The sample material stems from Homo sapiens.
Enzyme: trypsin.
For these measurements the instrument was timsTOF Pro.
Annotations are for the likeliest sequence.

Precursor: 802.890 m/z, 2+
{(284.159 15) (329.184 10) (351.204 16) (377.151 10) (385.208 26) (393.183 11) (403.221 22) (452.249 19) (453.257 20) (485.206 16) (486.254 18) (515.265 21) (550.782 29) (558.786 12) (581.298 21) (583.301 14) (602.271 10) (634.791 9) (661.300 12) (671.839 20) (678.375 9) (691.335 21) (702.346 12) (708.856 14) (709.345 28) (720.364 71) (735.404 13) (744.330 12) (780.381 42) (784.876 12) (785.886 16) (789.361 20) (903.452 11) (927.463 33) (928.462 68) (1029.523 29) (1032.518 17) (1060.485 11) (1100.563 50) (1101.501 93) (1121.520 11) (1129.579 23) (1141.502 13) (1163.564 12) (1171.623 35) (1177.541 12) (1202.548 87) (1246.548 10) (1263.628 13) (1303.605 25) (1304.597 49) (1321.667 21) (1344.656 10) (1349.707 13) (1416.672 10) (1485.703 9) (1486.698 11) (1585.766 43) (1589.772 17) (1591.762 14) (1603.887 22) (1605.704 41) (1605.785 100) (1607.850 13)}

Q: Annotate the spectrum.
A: y(3) = 351.204; y(4) = 452.249; y(5) = 581.298; y(6) = 709.345; y(7) = 780.381; y(8) = 927.463; y(9) = 1101.501; y(10) = 1202.548; y(11) = 1303.605; y(12) = 1416.672; y(12)++ = 708.856; b(4) = 403.221; y(6)-H2O = 691.335; y(13)-H2O = 1485.703; y(13)-NH3 = 1486.698; b(3)-H2O = 284.159; b(4)-H2O = 385.208; b(5)-H2O = 486.254; int. TTC[+71.0371] = 377.151

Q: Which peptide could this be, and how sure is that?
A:
#1 TSLTTC[+71.0371]FAQETFGK (confidence 99%)

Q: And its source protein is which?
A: Ras-related protein Rab-28 (RAB28, P51157), residues 26 to 39.

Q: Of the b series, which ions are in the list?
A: b4.

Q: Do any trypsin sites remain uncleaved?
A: Zero missed sites.

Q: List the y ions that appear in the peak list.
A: y3, y4, y5, y6, y7, y8, y9, y10, y11 and y12.